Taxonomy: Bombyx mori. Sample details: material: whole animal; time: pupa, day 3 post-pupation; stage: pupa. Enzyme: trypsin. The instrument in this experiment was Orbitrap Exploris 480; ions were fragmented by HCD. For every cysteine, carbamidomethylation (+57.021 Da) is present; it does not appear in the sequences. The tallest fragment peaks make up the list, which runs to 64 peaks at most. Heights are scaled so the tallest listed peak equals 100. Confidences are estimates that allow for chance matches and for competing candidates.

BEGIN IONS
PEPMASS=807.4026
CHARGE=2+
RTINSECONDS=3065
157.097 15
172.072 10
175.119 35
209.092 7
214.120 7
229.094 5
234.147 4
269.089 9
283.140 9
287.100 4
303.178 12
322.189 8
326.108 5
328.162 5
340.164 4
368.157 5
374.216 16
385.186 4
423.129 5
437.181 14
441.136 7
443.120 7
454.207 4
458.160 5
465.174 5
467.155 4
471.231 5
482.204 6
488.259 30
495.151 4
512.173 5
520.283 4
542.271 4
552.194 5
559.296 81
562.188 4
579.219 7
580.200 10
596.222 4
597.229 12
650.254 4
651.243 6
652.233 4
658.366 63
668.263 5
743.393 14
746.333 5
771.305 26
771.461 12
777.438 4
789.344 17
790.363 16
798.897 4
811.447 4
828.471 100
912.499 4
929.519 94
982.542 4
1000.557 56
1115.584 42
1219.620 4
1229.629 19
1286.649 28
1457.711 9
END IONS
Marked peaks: y1+ +R 175.119, y2+ +Q 303.178, y3+ +A 374.216, y4+ +N 488.259, y5+ +A 559.296, y6+ +V 658.366, y8+ +GL 828.471, y9+ +T 929.519, y10+ +A 1000.557, y11+ +D 1115.584, y12+ +N 1229.629, y13+ +G 1286.649, y15+ +GN 1457.711, b2+ +GV 157.097, b3+ +G 214.120, b4+ +N 328.162, b5+ +G 385.186, y4-NH3+ 471.231, y5-NH3+ 542.271, y8-NH3+ 811.447, y9-NH3+ 912.499, y10-H2O+ 982.542, b5-NH3+ 368.157, b6-NH3+ 482.204, b7-NH3+ 597.229, b8-NH3+ 668.263, prec-NH3++ 798.897, internal GN 172.072, internal GNG 229.094, internal GND 287.100
Possible sequences:
#1 GVGNGNDATGLVANAQR: 0.99
Matched intensity: 73%
Cleavages seen: 14 of 16
Precursor neutral mass: 1612.791 Da
Residues the ladder does not order: G1-V2, G10-L11